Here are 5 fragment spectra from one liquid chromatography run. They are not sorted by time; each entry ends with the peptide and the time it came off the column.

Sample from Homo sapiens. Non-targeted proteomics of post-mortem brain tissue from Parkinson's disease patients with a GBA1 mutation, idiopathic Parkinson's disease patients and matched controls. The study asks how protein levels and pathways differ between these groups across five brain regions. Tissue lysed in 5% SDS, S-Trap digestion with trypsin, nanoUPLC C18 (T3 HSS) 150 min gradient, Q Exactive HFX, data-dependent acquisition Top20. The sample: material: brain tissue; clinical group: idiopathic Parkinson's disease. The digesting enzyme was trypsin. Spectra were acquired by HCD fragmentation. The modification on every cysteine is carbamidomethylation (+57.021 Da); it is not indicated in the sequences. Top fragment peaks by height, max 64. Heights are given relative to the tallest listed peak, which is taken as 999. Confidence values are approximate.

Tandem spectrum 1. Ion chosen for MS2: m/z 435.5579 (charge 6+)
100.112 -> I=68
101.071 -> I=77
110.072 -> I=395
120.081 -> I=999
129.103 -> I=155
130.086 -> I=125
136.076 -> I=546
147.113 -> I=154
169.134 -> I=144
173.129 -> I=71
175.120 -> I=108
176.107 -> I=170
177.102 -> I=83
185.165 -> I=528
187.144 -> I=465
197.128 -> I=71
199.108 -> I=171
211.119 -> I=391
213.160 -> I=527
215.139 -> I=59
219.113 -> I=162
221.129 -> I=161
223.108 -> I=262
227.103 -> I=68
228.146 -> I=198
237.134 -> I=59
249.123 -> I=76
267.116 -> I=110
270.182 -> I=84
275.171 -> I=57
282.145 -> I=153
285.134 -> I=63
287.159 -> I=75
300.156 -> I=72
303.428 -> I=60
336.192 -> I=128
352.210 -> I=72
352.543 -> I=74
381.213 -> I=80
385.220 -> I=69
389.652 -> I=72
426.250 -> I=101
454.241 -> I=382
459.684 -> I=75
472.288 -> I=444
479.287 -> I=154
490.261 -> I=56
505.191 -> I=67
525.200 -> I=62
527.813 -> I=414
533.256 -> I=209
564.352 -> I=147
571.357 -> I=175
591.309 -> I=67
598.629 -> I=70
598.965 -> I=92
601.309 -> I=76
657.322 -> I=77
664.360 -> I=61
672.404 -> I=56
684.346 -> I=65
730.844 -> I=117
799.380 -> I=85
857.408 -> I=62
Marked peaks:
147.113: y1 +K
275.171: y3 +GA
490.261: y5 +SQ
591.309: y6 +T
857.408: y8 +EH
657.322: y12^2+
730.844: y13^2+ +F
799.380: y14^2+ +H
533.256: y14^3+
598.629: y16^3+ +PV
228.146: b2 +AR
454.241: b4 +PE
601.309: b5 +F
129.103: y1-18
130.086: y1-17
385.220: y4-18
211.119: b2-17
219.113: b4-17^2+
684.346: b6-18
169.134: internal-PV-28
187.144: internal-TL-28
197.128: internal-PV
199.108: internal-PE-28
215.139: internal-TL
221.129: internal-FT-28
227.103: internal-PE
237.134: internal-VH
249.123: internal-FT
285.134: internal-HF
101.071: imm. Q
110.072: imm. H
120.081: imm. F
136.076: imm. Y
598.965: y16^3+ M+1
Leading candidate: ARPEFTLPVHFYGHVEHTSQGAK 99%
Retention time: 103.6 min

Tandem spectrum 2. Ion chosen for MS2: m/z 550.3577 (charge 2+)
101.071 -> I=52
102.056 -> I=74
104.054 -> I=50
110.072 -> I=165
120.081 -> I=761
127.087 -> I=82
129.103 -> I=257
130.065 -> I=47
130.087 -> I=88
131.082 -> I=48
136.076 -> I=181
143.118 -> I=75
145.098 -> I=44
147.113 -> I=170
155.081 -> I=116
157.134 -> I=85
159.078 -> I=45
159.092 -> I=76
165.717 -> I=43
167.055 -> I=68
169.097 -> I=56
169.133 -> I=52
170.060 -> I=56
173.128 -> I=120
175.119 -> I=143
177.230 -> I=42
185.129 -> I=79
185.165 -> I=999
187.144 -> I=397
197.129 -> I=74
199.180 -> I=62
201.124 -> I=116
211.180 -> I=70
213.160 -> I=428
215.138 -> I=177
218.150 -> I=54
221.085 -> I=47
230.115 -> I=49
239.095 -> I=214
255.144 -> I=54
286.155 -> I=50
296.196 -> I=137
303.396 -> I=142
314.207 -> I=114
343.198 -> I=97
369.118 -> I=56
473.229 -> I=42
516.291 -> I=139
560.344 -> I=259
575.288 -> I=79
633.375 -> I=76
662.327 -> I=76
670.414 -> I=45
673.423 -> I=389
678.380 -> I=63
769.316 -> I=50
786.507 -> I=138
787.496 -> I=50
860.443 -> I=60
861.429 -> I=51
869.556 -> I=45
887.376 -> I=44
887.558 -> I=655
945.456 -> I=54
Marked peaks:
147.113: y1 +K
218.150: y2 +A
560.344: y5 +TQL
673.423: y6 +I
786.507: y7 +L
887.558: y8 +T
213.160: b2 +LV
314.207: b3 +T
129.103: y1-18
130.087: y1-17
201.124: y2-17
869.556: y8-18
296.196: b3-18
185.165: a2
157.134: internal-LA-28
185.129: internal-LA
187.144: internal-TL-28
197.129: internal-TL-18
215.138: internal-TL
230.115: internal-TQ
343.198: internal-ITQ
101.071: imm. Q
Leading candidate: LVTLITQLAK 99%
Retention time: 131.3 min

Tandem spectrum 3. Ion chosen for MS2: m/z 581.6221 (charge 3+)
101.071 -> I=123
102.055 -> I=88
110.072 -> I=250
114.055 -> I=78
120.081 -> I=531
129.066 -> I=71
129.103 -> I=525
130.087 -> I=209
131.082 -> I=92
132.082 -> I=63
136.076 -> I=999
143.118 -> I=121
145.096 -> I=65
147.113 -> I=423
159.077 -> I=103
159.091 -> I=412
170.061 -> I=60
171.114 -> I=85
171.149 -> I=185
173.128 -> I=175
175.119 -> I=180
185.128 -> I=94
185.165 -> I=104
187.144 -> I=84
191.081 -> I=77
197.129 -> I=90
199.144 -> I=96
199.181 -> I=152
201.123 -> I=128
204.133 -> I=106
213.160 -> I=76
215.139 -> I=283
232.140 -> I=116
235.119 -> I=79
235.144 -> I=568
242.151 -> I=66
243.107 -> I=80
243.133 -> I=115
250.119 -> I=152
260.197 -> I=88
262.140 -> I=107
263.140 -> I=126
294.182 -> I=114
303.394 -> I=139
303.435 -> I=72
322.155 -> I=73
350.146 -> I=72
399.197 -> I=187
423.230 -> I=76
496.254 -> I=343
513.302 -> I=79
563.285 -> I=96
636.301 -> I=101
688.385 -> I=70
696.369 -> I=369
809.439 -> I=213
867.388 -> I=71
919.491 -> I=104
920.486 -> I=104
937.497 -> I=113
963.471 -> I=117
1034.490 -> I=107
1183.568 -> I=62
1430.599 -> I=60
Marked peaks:
147.113: y1 +K
262.140: y2 +D
399.197: y3 +H
496.254: y4 +P
696.369: y6 +IS
809.439: y7 +I
937.497: y8 +Q
263.140: b2 +VY
129.103: y1-18
130.087: y1-17
919.491: y8-18
920.486: y8-17
235.144: a2
129.066: internal-GA
173.128: internal-IS-28
201.123: internal-IS
235.119: internal-PH
242.151: internal-QI
243.107: internal-NGA
350.146: internal-PHD
101.071: imm. Q
110.072: imm. H
136.076: imm. Y
159.091: imm. W
Leading candidate: VYWDNGAQIISPHDK 99%
Retention time: 99.9 min

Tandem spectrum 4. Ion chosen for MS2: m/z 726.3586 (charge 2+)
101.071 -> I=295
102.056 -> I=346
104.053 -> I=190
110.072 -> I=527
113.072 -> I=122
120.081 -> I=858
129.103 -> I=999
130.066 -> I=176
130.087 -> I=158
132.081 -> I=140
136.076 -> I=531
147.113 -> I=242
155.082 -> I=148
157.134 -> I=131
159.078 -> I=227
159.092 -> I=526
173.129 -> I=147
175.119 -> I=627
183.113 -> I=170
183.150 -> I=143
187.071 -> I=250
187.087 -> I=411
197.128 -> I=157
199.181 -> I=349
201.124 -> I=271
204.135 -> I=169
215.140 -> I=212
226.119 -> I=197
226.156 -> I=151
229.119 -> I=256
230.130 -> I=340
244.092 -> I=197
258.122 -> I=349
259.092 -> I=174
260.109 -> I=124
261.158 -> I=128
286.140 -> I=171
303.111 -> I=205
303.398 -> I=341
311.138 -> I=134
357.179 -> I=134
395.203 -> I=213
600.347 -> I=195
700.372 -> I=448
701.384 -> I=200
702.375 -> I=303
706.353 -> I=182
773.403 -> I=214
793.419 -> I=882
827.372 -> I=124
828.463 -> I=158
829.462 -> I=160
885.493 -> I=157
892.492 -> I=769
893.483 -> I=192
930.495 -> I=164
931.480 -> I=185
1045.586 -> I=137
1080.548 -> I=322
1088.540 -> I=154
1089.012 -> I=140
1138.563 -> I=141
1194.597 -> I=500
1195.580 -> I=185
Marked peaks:
175.119: y1 +R
395.203: y3 +YG
793.419: y7
892.492: y8 +V
1080.548: y10 +GM
1194.597: y11 +N
258.122: b2 +AW
230.130: a2
286.140: internal-VGE
303.111: internal-NGM
102.056: imm. E
104.053: imm. M
136.076: imm. Y
159.092: imm. W
Leading candidate: AWNGMVGELVYGR 99%
Retention time: 141.3 min

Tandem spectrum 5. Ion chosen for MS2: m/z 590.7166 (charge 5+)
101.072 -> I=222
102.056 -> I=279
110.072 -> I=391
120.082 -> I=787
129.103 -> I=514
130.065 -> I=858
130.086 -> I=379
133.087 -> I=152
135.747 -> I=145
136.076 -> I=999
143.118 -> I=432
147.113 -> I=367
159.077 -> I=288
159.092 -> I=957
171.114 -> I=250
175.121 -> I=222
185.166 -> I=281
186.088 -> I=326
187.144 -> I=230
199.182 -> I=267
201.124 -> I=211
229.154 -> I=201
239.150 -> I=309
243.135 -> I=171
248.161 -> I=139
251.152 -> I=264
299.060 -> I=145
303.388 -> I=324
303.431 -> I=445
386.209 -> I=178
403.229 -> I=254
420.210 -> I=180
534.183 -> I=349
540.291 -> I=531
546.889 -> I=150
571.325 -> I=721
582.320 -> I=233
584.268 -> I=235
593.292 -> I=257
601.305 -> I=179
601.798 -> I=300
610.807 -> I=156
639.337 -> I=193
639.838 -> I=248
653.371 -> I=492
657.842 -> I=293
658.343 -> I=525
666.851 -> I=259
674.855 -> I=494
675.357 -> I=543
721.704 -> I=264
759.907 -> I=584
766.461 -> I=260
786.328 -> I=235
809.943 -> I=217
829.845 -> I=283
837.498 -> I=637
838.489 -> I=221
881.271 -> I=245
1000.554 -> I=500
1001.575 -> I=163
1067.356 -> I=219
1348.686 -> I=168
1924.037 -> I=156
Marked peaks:
147.113: y1 +K
403.229: y3 +QQ
540.291: y4 +H
653.371: y5 +L
766.461: y6 +L
837.498: y7 +A
1000.554: y8 +Y
582.320: y9^2+ +Y
639.337: y10^2+ +N
1348.686: y11 +A
674.855: y11^2+
759.907: y13^2+ +GI
666.851: b11^2+
129.103: y1-18
130.086: y1-17
386.209: y3-17
239.150: b2-18
601.305: b10-18^2+
601.798: b10-17^2+
657.842: b11-18^2+
658.343: b11-17^2+
101.072: a1
143.118: internal-GI-28
171.114: internal-GI
186.088: internal-AN
243.135: internal-LE
251.152: internal-LH
102.056: imm. E
110.072: imm. H
136.076: imm. Y
639.838: y10^2+ M+1
675.357: y11^2+ M+1
Leading candidate: QKHPDKDLEQLVGIANYYALLHQQK 99%
Retention time: 147.3 min